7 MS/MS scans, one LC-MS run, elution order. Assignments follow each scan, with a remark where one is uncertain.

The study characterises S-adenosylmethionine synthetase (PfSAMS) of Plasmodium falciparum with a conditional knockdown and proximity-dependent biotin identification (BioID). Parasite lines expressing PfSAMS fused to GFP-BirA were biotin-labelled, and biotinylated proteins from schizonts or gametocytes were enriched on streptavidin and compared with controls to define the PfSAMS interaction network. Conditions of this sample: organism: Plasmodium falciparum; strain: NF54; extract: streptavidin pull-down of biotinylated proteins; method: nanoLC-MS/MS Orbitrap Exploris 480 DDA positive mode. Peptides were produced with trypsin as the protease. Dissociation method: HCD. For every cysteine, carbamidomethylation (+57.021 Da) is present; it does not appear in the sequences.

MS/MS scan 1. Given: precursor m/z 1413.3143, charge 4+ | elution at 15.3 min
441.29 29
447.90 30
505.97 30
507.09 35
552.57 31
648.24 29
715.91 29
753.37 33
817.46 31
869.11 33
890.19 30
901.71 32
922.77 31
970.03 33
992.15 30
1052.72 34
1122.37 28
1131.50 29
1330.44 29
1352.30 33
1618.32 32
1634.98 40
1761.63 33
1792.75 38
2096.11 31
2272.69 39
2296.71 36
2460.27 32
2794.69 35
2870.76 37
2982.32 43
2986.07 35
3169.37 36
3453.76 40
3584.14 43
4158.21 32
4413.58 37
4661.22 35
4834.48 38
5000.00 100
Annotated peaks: none made
Top candidate: unassigned
Neutral mass: 5649.228 Da

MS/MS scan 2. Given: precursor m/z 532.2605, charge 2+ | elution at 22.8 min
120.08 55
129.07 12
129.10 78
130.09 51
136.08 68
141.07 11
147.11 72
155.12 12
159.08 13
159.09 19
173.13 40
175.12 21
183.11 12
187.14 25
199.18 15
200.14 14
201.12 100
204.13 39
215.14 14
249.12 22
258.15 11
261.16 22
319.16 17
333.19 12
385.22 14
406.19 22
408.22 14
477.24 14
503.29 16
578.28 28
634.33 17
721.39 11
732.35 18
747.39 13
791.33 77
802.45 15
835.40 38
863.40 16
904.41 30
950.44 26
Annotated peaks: y1 +K (147.11), y2 +N (261.16), y4 +LE (503.29), y6 +ND (732.35), y7 +M (863.40), y8 +S (950.44), b2 +LS (201.12), y1-H2O (129.10), y1-NH3 (130.09), b2-H2O (183.11), a2 (173.13)
Top candidate: LSMNDLENK
Posterior probability: 95%
Modifications: none
Neutral mass: 1062.506 Da

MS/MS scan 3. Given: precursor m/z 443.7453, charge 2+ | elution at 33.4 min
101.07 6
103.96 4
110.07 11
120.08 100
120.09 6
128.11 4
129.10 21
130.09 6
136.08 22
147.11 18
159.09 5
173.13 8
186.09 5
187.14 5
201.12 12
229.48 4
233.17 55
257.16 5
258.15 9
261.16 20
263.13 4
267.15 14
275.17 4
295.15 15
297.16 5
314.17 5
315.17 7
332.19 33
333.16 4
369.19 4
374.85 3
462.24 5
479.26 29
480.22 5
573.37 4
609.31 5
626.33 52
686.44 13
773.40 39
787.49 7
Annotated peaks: y1 +K (147.11), y2 +Q (275.17), y3 +G (332.19), y4 +F (479.26), y5 +F (626.33), y6 +F (773.40), b2 +IF (261.16), y1-H2O (129.10), y1-NH3 (130.09), y2-H2O (257.16), y2-NH3 (258.15), y3-NH3 (315.17), y4-NH3 (462.24), y5-NH3 (609.31), a2 (233.17), internal-GQ (186.09), internal-FF-CO (267.15), internal-FF (295.15), internal-FGQ (333.16), Imm-Q (101.07), Imm-F (120.08)
Top candidate: IFFFGQK
Posterior probability: 99%
Modifications: none
Neutral mass: 885.476 Da

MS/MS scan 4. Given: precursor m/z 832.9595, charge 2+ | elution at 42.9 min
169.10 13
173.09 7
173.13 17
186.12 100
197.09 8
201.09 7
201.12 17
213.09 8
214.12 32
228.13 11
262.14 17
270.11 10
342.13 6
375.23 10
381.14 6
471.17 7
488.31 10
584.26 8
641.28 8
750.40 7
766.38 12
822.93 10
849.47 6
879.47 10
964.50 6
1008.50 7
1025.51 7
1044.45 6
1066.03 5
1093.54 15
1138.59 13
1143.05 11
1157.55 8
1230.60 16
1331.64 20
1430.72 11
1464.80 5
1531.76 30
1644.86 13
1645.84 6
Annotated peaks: y8 (1025.51), y9 +I (1138.59), y12 +INV (1464.80), b2 +TV (201.12), a2 (173.13)
Top candidate: TVINVINFENFLNK
Posterior probability: 60%
Neutral mass: 1663.904 Da
Likely also present: NVGPDEELITVTHEDVFDLLDK, 3+, precursor 833.42. Ions: b2 (214.12), y2 (262.14), y3 (375.23), y4 (488.31), y6 (750.40), y7 (849.47), y8 (964.50), y9 (1093.54), y10 (1230.60), y11 (1331.64), y12 (1430.72), y13 (1531.76)

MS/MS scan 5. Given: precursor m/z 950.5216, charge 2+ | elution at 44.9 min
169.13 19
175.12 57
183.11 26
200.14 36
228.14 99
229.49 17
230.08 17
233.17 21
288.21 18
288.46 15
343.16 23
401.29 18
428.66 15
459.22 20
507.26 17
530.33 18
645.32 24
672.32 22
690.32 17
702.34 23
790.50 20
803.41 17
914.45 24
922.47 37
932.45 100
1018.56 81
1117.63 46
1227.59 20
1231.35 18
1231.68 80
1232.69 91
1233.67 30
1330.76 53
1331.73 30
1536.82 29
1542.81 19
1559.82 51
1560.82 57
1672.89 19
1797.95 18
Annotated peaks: none made
Top candidate: no reliable match
Neutral mass: 1899.029 Da

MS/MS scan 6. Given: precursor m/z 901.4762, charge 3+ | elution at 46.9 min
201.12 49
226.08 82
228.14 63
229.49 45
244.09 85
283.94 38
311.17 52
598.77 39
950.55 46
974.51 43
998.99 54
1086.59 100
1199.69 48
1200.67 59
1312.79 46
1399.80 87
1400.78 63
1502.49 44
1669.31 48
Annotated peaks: y9 (1086.59), y10 +I (1199.69), y11 +I (1312.79), y12 +S (1399.80), b2 +EN (244.09), b2-H2O (226.08), internal-SI (201.12), internal-NL (228.14)
Top candidate: ENLNNLDIYDVSIIINDHISFLK
Posterior probability: 60%
Neutral mass: 2701.407 Da

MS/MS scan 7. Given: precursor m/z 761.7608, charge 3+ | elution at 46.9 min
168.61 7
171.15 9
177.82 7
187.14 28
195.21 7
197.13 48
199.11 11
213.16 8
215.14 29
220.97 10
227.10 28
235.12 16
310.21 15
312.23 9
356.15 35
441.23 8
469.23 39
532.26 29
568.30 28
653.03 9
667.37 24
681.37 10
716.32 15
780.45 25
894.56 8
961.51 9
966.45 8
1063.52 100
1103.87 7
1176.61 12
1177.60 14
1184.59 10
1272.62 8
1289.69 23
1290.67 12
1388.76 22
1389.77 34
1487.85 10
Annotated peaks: y5 (716.32), y7 +HI (966.45), y8 +P (1063.52), y8 2+ (532.26), y9 +I (1176.61), y10 +L (1289.69), y11 +V (1388.76), y12 +V (1487.85), b2 +IT (215.14), b2-H2O (197.13), b3-H2O (310.21), a2 (187.14), internal-PE-CO (199.11), internal-LV (213.16), internal-PE (227.10), internal-PH (235.12), internal-LVV (312.23), internal-PEE (356.15), internal-IPEE (469.23), internal-PEELV (568.30), internal-PEELVV (667.37), y11 isotope (1389.77)
Top candidate: ITIPEELVVLIPHIEYNYK
Posterior probability: 90%
Modifications: none
Neutral mass: 2282.261 Da